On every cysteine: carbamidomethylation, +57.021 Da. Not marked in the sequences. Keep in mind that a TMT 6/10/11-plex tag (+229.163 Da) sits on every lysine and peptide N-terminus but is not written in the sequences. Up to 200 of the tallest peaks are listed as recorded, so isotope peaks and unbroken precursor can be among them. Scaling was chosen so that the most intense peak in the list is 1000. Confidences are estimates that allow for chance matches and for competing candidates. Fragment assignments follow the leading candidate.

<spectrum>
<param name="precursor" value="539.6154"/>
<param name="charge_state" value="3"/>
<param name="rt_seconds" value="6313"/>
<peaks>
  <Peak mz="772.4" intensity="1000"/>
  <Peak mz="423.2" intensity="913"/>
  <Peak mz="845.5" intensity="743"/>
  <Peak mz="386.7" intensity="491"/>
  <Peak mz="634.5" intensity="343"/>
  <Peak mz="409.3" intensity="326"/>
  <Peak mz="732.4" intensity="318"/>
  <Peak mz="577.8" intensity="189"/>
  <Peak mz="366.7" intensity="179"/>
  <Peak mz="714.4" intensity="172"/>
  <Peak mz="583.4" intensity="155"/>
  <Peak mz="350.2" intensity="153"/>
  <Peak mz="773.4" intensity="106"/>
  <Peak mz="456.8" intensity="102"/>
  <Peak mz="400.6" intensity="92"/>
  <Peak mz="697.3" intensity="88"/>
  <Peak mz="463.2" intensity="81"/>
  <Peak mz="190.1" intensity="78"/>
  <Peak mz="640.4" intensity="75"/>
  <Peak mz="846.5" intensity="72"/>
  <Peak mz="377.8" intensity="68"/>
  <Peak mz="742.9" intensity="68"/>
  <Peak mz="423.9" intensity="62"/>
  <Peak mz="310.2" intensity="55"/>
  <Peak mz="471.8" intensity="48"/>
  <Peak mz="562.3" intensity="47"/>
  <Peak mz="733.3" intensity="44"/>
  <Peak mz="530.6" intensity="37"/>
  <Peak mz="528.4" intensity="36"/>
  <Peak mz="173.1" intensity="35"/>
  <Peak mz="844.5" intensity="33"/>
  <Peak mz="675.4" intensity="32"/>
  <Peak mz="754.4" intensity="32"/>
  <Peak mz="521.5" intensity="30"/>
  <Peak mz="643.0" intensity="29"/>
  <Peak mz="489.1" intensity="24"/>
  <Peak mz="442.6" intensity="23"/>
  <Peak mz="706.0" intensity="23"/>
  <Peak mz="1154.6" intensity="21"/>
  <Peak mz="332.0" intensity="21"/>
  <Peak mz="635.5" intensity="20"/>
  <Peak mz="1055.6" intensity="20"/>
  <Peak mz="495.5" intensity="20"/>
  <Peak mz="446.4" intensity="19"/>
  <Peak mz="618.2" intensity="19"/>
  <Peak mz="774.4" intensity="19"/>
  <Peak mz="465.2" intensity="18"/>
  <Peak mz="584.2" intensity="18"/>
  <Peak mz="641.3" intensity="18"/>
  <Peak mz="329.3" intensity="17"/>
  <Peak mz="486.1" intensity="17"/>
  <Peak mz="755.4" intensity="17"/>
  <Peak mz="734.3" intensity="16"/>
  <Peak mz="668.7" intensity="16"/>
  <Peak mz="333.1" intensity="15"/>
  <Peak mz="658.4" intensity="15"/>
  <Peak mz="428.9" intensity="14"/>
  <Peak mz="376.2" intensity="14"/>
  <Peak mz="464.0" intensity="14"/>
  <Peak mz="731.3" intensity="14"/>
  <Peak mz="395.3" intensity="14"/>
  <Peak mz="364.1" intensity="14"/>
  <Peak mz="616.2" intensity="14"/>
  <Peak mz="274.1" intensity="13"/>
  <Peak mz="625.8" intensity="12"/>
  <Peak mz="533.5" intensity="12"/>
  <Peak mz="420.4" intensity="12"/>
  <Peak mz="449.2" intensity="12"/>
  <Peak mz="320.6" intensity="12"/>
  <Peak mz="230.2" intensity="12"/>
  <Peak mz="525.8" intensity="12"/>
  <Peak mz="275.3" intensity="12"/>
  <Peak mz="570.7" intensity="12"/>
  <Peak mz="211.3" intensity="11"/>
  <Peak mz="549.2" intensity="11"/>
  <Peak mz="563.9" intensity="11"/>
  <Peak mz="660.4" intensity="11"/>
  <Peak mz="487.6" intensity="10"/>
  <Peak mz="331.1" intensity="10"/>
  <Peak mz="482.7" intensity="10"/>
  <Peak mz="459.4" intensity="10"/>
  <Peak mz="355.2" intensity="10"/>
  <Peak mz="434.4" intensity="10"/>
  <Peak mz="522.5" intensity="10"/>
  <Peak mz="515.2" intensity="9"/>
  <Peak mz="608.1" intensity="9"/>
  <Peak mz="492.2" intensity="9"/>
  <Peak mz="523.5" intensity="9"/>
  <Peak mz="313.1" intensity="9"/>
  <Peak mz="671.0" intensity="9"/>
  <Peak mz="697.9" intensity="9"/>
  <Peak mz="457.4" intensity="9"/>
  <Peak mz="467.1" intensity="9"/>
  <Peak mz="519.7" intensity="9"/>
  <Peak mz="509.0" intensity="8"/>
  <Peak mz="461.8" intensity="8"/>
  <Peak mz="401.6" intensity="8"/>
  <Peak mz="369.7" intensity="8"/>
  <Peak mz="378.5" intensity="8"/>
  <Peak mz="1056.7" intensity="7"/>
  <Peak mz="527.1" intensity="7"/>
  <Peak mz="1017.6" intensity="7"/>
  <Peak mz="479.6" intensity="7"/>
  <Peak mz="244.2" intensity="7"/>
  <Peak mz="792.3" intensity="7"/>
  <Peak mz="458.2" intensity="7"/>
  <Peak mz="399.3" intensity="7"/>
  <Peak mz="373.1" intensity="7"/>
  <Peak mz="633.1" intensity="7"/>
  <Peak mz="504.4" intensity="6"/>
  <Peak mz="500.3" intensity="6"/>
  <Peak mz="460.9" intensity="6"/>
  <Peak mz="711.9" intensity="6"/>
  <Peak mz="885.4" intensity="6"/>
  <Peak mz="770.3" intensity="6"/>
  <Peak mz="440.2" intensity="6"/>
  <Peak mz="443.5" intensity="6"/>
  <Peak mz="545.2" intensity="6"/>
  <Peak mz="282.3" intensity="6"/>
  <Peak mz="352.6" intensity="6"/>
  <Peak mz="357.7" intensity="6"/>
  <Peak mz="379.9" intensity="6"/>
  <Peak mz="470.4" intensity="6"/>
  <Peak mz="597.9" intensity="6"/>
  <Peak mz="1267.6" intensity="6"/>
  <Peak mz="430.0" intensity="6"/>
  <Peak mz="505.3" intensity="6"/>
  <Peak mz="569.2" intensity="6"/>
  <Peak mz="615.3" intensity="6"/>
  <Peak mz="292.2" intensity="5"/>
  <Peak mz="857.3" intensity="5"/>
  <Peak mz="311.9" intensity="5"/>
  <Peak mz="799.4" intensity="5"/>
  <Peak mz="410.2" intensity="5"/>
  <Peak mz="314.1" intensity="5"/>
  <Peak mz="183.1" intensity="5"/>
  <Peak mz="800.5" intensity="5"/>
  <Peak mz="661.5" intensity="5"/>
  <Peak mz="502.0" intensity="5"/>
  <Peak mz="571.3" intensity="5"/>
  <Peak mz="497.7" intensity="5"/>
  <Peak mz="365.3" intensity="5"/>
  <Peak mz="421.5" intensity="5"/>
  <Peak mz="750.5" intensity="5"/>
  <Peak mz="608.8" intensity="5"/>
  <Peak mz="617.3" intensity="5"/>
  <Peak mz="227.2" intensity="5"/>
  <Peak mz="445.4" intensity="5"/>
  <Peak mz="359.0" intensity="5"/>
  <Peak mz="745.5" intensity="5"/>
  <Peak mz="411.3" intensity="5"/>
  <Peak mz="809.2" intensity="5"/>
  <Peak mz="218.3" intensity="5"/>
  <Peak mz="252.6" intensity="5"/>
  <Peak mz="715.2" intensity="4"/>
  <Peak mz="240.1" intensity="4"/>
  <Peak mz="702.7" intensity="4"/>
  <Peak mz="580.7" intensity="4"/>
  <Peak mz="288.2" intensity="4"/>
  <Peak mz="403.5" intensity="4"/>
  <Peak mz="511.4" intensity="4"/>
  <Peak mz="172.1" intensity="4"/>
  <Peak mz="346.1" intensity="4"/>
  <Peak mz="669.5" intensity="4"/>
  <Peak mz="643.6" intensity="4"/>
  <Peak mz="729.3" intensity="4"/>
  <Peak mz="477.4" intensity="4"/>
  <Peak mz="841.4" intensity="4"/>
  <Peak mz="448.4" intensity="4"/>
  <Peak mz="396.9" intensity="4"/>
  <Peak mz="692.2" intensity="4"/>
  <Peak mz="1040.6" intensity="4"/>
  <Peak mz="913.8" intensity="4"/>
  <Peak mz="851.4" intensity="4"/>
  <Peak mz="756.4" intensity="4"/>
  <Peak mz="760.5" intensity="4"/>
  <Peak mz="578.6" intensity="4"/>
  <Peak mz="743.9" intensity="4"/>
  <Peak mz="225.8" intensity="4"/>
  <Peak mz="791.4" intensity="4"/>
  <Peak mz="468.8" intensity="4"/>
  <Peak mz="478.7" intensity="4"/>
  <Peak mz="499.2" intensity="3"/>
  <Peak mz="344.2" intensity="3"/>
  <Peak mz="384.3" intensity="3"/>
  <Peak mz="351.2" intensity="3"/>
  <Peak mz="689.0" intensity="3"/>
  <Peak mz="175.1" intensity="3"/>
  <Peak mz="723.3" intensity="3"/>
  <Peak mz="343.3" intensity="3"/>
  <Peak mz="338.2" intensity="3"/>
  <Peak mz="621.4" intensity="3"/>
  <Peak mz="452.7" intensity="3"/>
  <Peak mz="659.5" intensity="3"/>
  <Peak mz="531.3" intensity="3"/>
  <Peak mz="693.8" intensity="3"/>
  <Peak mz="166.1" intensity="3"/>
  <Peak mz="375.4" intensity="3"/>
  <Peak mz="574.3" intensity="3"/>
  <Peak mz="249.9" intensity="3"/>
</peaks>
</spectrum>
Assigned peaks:
mz,ion
190.1,y2
350.2,y3
463.2,y4
562.3,y5
675.4,y6
772.4,y7
732.4,b4
366.7,b4^2
845.5,b5
423.2,b5^2
471.8,b6^2
528.4,b7^2
1154.6,b8
577.8,b8^2
634.5,b9^2
742.9,b11^2
173.1,y2-NH3
332.0,y3-H2O
377.8,y7-H2O^2
714.4,b4-H2O or b10^2
351.2,y3 isotope
464.0,y4 isotope
733.3,b4 isotope
773.4,y7 isotope
846.5,b5 isotope
Assignment: VCENIPIVLCGN
P(correct): 0.99
Molecular formula: C66[13C]4H118N17[15N]O21S2; Calculated monoisotopic mass: 1615.8265 Da; Precursor mass error: -1.3 ppm; Matched intensity: 62%; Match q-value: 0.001; Measured neutral mass: 1615.824 Da; Cleavage: one end was not made by the enzyme

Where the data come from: Sample: Homo sapiens. Experimental condition: fraction: 5. Cleaved with trypsin. Run on Orbitrap Fusion Lumos, fragmented with CID. MS2 resolution: low (0.5 m/z tolerance).